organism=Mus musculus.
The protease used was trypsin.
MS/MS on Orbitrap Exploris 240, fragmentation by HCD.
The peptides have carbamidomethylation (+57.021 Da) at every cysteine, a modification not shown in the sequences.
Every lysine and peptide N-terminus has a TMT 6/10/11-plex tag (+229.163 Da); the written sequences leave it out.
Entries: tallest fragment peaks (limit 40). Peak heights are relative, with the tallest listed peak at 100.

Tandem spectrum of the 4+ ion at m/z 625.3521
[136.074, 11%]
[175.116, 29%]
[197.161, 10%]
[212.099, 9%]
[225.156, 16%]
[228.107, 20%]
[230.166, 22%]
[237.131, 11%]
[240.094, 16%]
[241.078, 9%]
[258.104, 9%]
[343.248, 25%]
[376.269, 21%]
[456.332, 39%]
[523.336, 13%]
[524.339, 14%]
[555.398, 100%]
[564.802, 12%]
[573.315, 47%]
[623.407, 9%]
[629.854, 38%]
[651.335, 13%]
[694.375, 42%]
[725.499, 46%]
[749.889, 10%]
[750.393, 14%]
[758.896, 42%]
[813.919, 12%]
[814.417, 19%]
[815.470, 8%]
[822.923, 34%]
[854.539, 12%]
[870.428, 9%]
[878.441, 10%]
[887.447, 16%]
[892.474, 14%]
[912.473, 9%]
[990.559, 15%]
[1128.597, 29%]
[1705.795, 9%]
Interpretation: LIVAVEQEEIPRLQALYER
Confidence in the match: 99%
Next best: none found
Calculated monoisotopic mass: 2497.4107 Da
Precursor mass error: -12.6 ppm
Explained intensity: 78%
Protein match: L-2-hydroxyglutarate dehydrogenase, mitochondrial (L2hgdh, Q91YP0)
Residues: 138-156
Species: Mus musculus
Neutral mass: 2497.379 Da
Assignments:
immonium Y 136.074
y1+ 175.116
intact tag 230.166
internal-EQ-H2O 240.094
internal-EQ 258.104
b1+ 343.248
b2+ 456.332
b3+ 555.398
y9-NH3++ 564.802
y9++ 573.315
y10++ 629.854
y5+ 651.335
y11++ 694.375
b5+ 725.499
y12-H2O++ 749.889
y12-H2O++ isotope 750.393
y12++ 758.896
y13-H2O++ 813.919
y13-NH3++ 814.417
y13++ 822.923
b6+ 854.539
y14-H2O++ 878.441
y14++ 887.447
y7+ 892.474
y9-NH3+ 1128.597